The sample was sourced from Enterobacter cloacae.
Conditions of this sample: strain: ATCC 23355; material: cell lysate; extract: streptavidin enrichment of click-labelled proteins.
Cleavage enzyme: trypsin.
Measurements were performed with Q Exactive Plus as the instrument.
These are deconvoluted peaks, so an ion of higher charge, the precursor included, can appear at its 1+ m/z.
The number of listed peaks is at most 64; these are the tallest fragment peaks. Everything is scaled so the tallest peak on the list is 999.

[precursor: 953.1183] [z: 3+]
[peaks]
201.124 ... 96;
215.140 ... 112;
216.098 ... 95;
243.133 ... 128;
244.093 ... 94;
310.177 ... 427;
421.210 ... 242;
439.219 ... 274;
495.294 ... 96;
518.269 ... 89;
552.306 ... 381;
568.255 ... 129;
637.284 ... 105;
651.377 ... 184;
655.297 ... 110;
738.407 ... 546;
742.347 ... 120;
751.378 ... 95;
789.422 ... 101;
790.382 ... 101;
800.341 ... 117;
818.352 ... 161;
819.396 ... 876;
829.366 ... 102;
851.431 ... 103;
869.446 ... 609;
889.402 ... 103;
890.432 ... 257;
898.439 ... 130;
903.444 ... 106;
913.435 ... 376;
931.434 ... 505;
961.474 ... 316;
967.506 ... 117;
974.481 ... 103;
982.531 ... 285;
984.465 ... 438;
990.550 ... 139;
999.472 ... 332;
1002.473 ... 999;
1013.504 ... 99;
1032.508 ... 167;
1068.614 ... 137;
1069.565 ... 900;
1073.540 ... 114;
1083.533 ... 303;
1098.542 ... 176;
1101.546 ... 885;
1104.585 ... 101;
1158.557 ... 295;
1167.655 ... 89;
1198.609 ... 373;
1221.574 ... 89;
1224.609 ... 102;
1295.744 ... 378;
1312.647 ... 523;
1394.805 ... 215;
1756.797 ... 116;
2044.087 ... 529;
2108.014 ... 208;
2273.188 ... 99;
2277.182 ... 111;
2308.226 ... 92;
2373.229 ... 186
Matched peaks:
mz,ion
310.177,y2+
439.219,y3+
552.306,y4+
651.377,y5+
738.407,y6+
869.446,y7+
982.531,y8+
1069.565,y9+
1198.609,y10+
1312.647,y11+
1756.797,y16+
243.133,b2+
568.255,b5+
655.297,b6+
818.352,b7+
931.434,b8+
1002.473,b9+
1101.546,b10+
1158.557,b11+
421.210,y3-H2O+
851.431,y7-H2O+
637.284,b6-H2O+
800.341,b7-H2O+
913.435,b8-H2O+
984.465,b9-H2O+
1083.533,b10-H2O+
215.140,a2+
903.444,a8+
974.481,a9+
1073.540,a10+
201.124,int(SL)
216.098,int(SQ)
244.093,int(NE)
Proposed sequence: ELGMHSYLAVGN[Deamidated]GSQNESLMSVIEYK - 90%
Mods: deamidation on N12 | Chemical formula: C123H193N31O43S2 | Theoretical neutral mass: 2856.3310 Da | Matched intensity: 64% | Residues whose order the peaks leave open: E1-L2, G3-H5, N12-Q15, Y25-K26